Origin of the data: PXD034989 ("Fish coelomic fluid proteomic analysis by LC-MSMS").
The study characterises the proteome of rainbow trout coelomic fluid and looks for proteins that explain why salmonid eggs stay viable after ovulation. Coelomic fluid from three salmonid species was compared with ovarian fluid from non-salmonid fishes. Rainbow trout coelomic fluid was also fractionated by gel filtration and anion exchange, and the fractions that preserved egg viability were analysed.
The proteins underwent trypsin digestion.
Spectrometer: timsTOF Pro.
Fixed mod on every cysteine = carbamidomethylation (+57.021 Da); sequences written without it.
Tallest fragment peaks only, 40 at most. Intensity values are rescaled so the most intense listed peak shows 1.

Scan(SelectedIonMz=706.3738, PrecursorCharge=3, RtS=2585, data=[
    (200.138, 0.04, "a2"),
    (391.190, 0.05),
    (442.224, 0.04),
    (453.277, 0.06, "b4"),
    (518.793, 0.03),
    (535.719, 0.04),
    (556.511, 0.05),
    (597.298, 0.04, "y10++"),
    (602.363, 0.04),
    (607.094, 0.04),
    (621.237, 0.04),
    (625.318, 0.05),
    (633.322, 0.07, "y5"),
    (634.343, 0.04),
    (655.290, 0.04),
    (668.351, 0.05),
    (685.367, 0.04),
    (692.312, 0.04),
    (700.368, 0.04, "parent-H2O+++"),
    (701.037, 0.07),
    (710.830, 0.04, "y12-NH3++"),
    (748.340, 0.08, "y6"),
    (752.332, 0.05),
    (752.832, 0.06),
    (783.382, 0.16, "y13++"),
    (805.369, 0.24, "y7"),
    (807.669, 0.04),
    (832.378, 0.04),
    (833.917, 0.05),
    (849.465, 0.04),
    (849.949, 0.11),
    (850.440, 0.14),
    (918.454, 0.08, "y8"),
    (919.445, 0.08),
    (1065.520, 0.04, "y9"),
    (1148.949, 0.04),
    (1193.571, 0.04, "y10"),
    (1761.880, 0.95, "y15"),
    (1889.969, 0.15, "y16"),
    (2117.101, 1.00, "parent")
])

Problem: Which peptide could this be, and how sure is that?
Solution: NLKPVKPM[Oxidation]QFLGDEETVR
Match probability: 0.99
Other contenders: none close

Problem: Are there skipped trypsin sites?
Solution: It has none.

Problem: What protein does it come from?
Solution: Phosphoglycerate mutase (EOD39_6143, A0A662Z0A7, Acipenser ruthenus), residues 409 to 426; it is shared, with other genes numbering 14.

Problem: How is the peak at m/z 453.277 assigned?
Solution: m/z: 453.277 | Ion: b4 | Description: the first 4 residues (NLKP), charge 1+

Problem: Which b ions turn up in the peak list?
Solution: b4.